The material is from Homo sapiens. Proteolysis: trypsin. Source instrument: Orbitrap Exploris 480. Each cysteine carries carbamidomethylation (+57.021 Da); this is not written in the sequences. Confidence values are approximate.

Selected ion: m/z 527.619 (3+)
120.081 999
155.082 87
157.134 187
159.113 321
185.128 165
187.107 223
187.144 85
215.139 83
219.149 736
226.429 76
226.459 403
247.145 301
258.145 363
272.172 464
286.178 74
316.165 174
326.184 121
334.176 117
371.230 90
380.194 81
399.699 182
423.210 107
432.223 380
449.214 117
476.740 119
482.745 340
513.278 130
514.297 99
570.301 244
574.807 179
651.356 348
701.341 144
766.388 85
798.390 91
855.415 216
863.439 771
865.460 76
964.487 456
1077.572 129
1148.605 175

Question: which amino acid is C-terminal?
Arginine, symbol R.

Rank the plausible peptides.
#1 VFSVAITPDHLEPR (0.99)

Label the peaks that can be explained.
{"y(2)": 272.172, "y(4)": 514.297, "y(5)": 651.356, "y(5)^2": 326.184, "y(6)": 766.388, "y(7)": 863.439, "y(7)^2": 432.223, "y(8)": 964.487, "y(8)^2": 482.745, "y(9)": 1077.572, "y(10)": 1148.605, "y(10)^2": 574.807, "b(2)": 247.145, "b(3)": 334.176, "b(3)-H2O": 316.165, "a(2)": 219.149, "int(AI-CO)": 157.134, "int(SV-CO)": 159.113, "int(AI)": 185.128, "int(SV)": 187.107, "int(IT-CO)": 187.144, "int(IT)": 215.139, "int(SVA)": 258.145, "int(AIT)": 286.178, "int(SVAI)": 371.230, "int(HLE)": 380.194, "Imm-F": 120.081}